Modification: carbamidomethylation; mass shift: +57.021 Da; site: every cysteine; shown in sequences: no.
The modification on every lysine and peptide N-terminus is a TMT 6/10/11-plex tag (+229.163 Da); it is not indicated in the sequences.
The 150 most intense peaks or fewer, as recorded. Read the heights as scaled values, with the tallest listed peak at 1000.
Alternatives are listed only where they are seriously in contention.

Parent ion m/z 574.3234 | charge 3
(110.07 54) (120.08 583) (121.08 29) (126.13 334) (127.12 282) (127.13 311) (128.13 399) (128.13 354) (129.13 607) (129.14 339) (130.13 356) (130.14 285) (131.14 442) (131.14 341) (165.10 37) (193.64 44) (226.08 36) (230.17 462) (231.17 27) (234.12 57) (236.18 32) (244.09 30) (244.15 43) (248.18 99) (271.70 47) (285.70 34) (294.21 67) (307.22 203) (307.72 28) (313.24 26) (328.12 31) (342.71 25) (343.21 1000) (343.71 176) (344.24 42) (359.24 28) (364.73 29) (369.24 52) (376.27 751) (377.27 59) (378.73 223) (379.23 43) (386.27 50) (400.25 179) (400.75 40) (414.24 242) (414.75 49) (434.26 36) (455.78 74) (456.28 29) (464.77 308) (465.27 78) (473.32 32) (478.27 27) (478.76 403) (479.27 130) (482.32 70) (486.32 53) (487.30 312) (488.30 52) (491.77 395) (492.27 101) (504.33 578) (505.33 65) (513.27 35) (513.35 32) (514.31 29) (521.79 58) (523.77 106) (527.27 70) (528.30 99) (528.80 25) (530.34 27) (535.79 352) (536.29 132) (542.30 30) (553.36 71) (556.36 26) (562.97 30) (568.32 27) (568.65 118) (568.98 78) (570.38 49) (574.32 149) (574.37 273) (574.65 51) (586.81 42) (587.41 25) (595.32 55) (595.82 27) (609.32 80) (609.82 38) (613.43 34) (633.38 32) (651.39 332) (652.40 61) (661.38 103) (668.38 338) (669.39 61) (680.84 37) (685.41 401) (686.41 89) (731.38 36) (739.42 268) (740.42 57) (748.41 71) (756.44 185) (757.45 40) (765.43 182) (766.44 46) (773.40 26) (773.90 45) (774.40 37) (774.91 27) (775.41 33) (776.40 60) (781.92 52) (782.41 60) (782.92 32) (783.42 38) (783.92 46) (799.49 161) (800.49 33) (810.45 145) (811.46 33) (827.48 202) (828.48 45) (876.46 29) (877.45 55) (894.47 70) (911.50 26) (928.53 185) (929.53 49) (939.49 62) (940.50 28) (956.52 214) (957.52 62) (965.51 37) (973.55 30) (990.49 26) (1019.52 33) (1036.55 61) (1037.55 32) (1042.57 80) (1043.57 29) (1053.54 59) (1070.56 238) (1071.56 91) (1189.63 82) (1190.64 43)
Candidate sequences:
1) RLADAAENFQK | 0.99
Mods: only the fixed ones; Chemical formula: C70[13C]8H127N19[15N]2O22; Precursor mass error: -11.0 ppm; Share of listed intensity explained: 79%; Bond coverage: 9 of 10; Protein: Voltage-dependent calcium channel subunit alpha-2/delta-2 (Cacna2d2, Q6PHS9); Location: 139-149; Organism: Mus musculus
Annotated peaks: 376.27 is y1, 504.33 is y2, 651.39 is y3, 765.43 is y4, 894.47 is y5, 965.51 is y6, 1036.55 is y7, 386.27 is b1, 193.64 is b1^2+, 570.38 is b3, 285.70 is b3^2+, 685.41 is b4, 343.21 is b4^2+, 756.44 is b5, 378.73 is b5^2+, 827.48 is b6, 414.24 is b6^2+, 956.52 is b7, 478.76 is b7^2+, 1070.56 is b8, 535.79 is b8^2+, 609.32 is b9^2+, 359.24 is y1-NH3, 486.32 is y2-H2O, 487.30 is y2-NH3, 244.15 is y2-NH3^2+, 633.38 is y3-H2O, 748.41 is y4-NH3, 876.46 is y5-H2O, 877.45 is y5-NH3, 1019.52 is y7-NH3, 482.32 is b2-NH3, 553.36 is b3-NH3, 668.38 is b4-NH3, 739.42 is b5-NH3, 810.45 is b6-NH3, 939.49 is b7-NH3, 1053.54 is b8-NH3, 527.27 is b8-NH3^2+, 799.49 is a6, 928.53 is a7, 1042.57 is a8, 568.32 is precursor-H2O^3+, 568.65 is precursor-NH3^3+, 574.32 is precursor^3+, 226.08 is int EN-H2O, 244.09 is int EN, 120.08 is imm(F), 230.17 is tag ion, 126.13 is reporter, 127.12 is reporter, 127.13 is reporter, 128.13 is reporter, 128.13 is reporter, 129.13 is reporter, 129.14 is reporter, 130.13 is reporter, 130.14 is reporter, 131.14 is reporter, 131.14 is reporter, 121.08 is imm(F) isotope, 231.17 is tag ion isotope, 343.71 is b4^2+ isotope, 377.27 is y1 isotope, 379.23 is b5^2+ isotope, 414.75 is b6^2+ isotope, 479.27 is b7^2+ isotope, 488.30 is y2-NH3 isotope, 505.33 is y2 isotope, 536.29 is b8^2+ isotope, 568.98 is precursor-NH3^3+ isotope, 574.65 is precursor^3+ isotope, 609.82 is b9^2+ isotope, 652.40 is y3 isotope, 669.39 is b4-NH3 isotope, 686.41 is b4 isotope, 740.42 is b5-NH3 isotope, 757.45 is b5 isotope, 766.44 is y4 isotope, 800.49 is a6 isotope, 811.46 is b6-NH3 isotope, 828.48 is b6 isotope, 929.53 is a7 isotope, 940.50 is b7-NH3 isotope, 957.52 is b7 isotope, 1037.55 is y7 isotope, 1043.57 is a8 isotope, 1071.56 is b8 isotope

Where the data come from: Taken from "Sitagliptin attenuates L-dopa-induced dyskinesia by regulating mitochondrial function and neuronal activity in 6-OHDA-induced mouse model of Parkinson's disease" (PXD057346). Sample origin: Mus musculus. Experimental condition: run type: fraction series; material: striatum; mixed conditions: vehicle + L-dopa and sitagliptin + L-dopa; fraction: fraction 01. The digest was prepared with trypsin. Instrument: Orbitrap Exploris 240; fragmentation: HCD.